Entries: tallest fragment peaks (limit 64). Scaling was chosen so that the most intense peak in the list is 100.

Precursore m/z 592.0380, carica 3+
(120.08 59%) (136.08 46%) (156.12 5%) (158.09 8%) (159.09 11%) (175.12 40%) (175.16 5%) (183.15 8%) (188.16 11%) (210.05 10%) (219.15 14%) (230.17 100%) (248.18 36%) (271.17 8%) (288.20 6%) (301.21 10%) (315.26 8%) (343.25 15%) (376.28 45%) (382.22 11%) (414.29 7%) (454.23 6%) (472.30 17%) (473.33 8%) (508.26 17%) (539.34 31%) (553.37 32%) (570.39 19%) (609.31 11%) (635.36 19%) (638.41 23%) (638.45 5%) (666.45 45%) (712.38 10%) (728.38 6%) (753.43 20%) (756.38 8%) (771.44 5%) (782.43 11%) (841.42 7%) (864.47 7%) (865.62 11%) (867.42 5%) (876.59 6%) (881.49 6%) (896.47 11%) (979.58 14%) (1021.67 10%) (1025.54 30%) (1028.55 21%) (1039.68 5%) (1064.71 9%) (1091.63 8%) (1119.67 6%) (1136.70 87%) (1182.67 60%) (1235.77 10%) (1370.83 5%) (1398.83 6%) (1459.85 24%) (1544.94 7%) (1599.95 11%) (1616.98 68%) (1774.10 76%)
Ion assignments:
- immonium Y, 136.08
- intact tag, 230.17
- b1, 301.21
- y1, 376.28
- b2, 414.29
- internal PLQD, 454.23
- y2, 539.34
- b3-17, 553.37
- b3, 570.39
- y3, 638.41
- b4-17, 666.45
- y4, 753.43
- y5-17, 864.47
- b6-17, 876.59
- y5, 881.49
- b7, 1021.67
- y7, 1091.63
- b8-17, 1119.67
- b8, 1136.70
- b9, 1235.77
- a10, 1370.83
- b10, 1398.83
- prec, 1774.10
Leading candidate: [+229.1629]-ALRLPLQDVYK[+229.1629] (0.99)
Calculated monoisotopic mass: 1773.0918 Da
Matched intensity: 48%
Bond coverage: 9 of 10
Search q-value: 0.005
Neutral mass: 1773.092 Da
Stretches of unproven order: P5-L6

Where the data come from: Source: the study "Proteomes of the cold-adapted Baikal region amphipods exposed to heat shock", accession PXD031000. Sample conditions: organism: Eulimnogammarus verrucosus; material: whole body; mixed conditions: heat shock (24.6 °C, 24 h), control 6 °C before and after exposition, pooled reference. Enzymatic digestion was performed using trypsin. Spectrometer: Q Exactive. These are deconvoluted peaks, so an ion of higher charge, the precursor included, can appear at its 1+ m/z.